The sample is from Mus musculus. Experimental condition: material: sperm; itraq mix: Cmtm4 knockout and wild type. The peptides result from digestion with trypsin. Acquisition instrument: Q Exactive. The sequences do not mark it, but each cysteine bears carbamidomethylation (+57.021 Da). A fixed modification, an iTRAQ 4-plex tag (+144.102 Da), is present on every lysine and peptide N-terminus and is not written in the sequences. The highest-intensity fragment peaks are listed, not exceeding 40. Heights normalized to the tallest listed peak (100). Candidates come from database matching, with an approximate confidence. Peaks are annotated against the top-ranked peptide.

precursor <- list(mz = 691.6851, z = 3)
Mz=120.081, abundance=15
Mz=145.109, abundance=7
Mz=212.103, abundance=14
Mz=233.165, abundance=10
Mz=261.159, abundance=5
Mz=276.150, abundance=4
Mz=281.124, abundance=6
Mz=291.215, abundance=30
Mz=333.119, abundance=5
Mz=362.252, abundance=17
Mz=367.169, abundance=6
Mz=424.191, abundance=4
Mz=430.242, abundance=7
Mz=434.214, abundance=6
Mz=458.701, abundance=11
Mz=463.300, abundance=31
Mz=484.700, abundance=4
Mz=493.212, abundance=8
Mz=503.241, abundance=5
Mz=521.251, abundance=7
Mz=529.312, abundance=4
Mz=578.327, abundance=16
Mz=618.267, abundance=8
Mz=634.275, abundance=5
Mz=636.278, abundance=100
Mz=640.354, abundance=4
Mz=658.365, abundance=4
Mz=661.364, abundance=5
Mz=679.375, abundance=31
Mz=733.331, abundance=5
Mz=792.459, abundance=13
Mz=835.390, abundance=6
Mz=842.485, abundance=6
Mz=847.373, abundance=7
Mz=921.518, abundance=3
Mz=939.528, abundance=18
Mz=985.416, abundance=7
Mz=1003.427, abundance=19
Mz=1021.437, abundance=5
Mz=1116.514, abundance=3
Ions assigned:
291.215 → y1
362.252 → y2
463.300 → y3
578.327 → y4
679.375 → y5
792.459 → y6
939.528 → y7
276.150 → b1
521.251 → b4
636.278 → b5
733.331 → b6
847.373 → b7
1021.437 → b9
661.364 → y5-H2O
921.518 → y7-H2O
503.241 → b4-H2O
618.267 → b5-H2O
1003.427 → b9-H2O
1116.514 → b10-H2O
212.103 → int PN
233.165 → int IF-CO
261.159 → int IF
120.081 → F immonium
145.109 → whole tag
Rank 1: MSASDPNSSIFLTDTAK
Probability correct: 99%
Formula: C83[13C]6H145N21[15N]2O31S | Calculated mass: 2072.0340 Da | Explained intensity: 80% | Cleavages seen: 13 of 16 | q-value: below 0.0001 | From protein: Tryptophan--tRNA ligase, cytoplasmic (Wars1, P32921) | Residues: 354-370 | Protein's organism: Mus musculus | Order not fixed by the main ion series: S2-S4